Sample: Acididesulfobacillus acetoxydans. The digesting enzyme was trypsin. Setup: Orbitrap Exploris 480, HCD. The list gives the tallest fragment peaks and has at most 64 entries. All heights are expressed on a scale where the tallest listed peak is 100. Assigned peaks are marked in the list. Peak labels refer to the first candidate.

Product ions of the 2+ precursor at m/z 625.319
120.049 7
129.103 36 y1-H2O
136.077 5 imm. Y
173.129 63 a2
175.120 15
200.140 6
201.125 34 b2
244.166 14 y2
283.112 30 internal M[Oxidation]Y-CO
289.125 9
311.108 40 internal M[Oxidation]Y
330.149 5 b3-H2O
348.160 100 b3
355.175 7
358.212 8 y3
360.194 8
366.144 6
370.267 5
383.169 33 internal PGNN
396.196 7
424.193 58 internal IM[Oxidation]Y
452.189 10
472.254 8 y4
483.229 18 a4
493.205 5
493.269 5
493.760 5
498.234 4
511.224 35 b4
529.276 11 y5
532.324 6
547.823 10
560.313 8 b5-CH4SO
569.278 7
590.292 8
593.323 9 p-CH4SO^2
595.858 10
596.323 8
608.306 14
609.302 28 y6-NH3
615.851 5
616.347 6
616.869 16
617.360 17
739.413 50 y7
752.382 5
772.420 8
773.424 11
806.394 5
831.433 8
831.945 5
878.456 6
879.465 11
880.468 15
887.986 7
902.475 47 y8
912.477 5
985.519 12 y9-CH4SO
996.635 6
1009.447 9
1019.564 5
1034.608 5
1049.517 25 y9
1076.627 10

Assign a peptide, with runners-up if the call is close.
SIM[Oxidation]YIPGNNPK (99%)

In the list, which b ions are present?
b2, b3 and b4.

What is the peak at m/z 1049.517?
m/z 1049.517: y9, the last 9 residues (MYIPGNNPK), charge 1+.

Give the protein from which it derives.
Citrate lyase beta subunit-like (DEACI_2824, A0A8S0XZ75), residues 6 to 16.